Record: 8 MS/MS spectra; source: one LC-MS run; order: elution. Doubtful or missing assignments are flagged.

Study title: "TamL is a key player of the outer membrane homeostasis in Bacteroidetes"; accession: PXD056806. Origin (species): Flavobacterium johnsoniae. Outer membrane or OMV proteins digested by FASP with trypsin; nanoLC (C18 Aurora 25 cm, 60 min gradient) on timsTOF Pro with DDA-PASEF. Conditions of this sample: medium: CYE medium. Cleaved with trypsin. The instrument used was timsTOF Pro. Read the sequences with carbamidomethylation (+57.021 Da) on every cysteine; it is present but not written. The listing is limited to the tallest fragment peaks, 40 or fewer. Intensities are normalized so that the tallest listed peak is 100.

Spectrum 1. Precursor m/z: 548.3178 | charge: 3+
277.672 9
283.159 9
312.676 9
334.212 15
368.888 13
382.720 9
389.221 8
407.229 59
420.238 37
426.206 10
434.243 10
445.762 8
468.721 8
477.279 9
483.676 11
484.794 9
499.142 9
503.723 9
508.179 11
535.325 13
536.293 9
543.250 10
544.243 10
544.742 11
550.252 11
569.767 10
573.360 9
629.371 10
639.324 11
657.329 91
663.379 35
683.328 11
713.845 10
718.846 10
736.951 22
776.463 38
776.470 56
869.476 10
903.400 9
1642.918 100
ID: GDTLRNPLIQKPYK
Estimated confidence: high
Peak identities: 657.329: b_6; 407.229: y_3; 776.470: y_6; 663.379: y_5; 535.325: y_4; 639.324: b_6-H2O; 434.243: b_8++; 389.221: y_3-H2O

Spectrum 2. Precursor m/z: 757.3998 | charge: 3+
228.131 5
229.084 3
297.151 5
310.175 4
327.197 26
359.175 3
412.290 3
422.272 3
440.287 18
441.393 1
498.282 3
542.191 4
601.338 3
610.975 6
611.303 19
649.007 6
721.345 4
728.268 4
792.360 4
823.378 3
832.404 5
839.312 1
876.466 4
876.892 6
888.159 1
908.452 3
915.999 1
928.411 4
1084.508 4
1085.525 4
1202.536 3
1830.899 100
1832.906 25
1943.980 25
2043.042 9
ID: LNVIPAGADTSIQKDSEEARR
Estimated confidence: low
Peak identities: 1830.899: y_17; 327.197: b_3; 1943.980: y_18; 440.287: b_4; 2043.042: y_19; 228.131: b_2; 310.175: b_3-NH3; 422.272: b_4-H2O; 823.378: y_15-NH3++; 412.290: a_4

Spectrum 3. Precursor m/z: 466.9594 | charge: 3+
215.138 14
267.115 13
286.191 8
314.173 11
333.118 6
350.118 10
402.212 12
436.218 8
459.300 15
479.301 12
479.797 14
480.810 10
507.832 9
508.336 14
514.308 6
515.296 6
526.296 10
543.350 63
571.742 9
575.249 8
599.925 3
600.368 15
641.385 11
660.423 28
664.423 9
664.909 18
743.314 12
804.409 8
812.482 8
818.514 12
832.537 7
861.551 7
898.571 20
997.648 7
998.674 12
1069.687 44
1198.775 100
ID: AELAVVRPLFRK
Estimated confidence: high
Peak identities: 1198.775: y_10; 543.350: y_9++; 660.423: y_5; 898.571: y_7-NH3; 314.173: b_3; 664.423: y_11++; 507.832: y_8++; 286.191: y_2-NH3; 997.648: y_8-NH3

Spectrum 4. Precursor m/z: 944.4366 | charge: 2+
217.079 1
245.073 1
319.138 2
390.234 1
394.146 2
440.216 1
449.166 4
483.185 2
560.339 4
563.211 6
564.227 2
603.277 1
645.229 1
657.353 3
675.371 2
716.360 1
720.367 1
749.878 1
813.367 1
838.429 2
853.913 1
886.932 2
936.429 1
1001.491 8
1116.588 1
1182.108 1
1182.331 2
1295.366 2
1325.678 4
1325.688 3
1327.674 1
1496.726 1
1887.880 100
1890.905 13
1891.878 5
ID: DEFGNPNIYYDGLDKK
Estimated confidence: very high
Peak identities: 1887.880: precursor; 1001.491: y_8; 563.211: b_5; 1325.678: y_11; 449.166: b_4; 560.339: y_5; 657.353: y_6-H2O; 675.371: y_6; 838.429: y_7; 319.138: int(FGN); 886.932: y_15++; 245.073: b_2; 1496.726: y_13; 217.079: a_2; 440.216: int(IYY); 720.367: y_12++; 390.234: y_3

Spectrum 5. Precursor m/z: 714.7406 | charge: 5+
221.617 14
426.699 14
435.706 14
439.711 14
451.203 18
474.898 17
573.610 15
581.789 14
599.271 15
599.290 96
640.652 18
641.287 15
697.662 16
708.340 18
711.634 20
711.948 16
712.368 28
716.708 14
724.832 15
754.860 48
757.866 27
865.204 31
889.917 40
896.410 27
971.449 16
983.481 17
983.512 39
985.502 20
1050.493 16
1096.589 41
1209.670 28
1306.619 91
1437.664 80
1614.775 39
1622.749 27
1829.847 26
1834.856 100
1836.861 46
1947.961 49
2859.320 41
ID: DREITEGSIFHVETYGLNAMGSHANQLSAHER
Estimated confidence: high
Peak identities: 1834.856: b_16; 599.290: y_5; 1306.619: y_12; 1437.664: y_13; 1947.961: b_17; 754.860: y_14++; 1614.775: b_14; 712.368: y_6; 1622.749: y_15; 451.203: int(HANQ); 983.481: b_9-H2O; 435.706: b_8-H2O++; 581.789: y_10++

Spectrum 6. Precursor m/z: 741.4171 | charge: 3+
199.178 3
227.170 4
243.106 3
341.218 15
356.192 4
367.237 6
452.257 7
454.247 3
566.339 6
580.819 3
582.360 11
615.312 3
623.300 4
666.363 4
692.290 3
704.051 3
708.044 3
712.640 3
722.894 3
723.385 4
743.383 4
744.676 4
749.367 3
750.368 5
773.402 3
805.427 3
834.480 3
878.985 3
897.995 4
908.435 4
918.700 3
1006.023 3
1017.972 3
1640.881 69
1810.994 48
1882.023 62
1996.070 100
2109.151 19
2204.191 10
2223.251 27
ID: ILNAGIPVMGHLGLTPQSIYK
Estimated confidence: high
Peak identities: 1996.070: y_19; 1640.881: y_15; 1882.023: y_18; 1810.994: y_17; 2109.151: y_20; 341.218: b_3; 582.360: b_6; 367.237: int(GIPV); 356.192: int(LNAG); 243.106: int(NAG); 199.178: a_2

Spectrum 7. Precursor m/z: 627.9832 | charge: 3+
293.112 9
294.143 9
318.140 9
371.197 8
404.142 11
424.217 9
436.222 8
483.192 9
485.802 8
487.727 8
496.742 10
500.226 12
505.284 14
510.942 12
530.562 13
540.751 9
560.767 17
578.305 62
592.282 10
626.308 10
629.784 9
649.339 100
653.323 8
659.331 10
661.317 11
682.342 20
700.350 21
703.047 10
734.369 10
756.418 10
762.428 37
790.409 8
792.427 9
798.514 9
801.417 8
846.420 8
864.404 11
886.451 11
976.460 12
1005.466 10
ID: QLEEVTYEQIAAAFNR
Estimated confidence: high
Peak identities: 649.339: y_6; 578.305: y_5; 762.428: y_7; 700.350: b_6; 682.342: b_6-H2O; 500.226: b_4; 293.112: int(YE); 371.197: b_3

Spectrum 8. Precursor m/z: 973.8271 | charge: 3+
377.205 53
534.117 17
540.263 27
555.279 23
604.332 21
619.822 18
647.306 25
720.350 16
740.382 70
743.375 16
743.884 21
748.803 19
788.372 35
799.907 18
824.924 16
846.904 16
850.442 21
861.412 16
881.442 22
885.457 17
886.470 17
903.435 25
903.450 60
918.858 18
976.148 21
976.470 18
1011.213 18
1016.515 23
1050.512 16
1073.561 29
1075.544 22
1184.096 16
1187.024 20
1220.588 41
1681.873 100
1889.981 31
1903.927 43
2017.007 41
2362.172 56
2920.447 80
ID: ELTAGTQSIEGLGDITIM(+15.99)GLYTVYETK
Estimated confidence: high
Peak identities: 1681.873: b_17-H2O; 740.382: y_6; 903.450: y_7; 2362.172: b_23-H2O; 377.205: y_3; 1903.927: b_19; 2017.007: b_20; 1220.588: y_10; 788.372: b_8; 1889.981: y_17; 1073.561: y_9; 540.263: y_4; 1016.515: y_8; 555.279: b_6-H2O